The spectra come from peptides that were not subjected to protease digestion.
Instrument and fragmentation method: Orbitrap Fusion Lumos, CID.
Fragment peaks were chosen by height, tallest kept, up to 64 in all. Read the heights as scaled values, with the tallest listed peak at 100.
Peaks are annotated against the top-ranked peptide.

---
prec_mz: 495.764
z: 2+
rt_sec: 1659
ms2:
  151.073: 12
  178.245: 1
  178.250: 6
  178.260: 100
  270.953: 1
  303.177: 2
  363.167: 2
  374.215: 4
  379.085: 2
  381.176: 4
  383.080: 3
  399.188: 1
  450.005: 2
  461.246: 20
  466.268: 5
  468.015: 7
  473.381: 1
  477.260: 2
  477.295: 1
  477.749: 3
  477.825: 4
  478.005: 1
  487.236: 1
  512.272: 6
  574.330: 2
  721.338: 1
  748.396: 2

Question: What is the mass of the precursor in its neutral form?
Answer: 989.513 Da, the result of (m/z minus 1.00728) times 2.

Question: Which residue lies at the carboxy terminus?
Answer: It is arginine (R).

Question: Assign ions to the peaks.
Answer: 303.177 = y2 +QR, 374.215 = y3 +A, 461.246 = y4 +S, 574.330 = y5 +I, 748.396 = y7 +SS, 399.188 = b4-H2O, 512.272 = b5-H2O

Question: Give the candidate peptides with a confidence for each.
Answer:
1. ELSSISAQR - 0.99

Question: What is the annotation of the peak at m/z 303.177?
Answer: The signal at m/z 303.177 corresponds to y2, namely the last 2 residues (QR), charge 1+.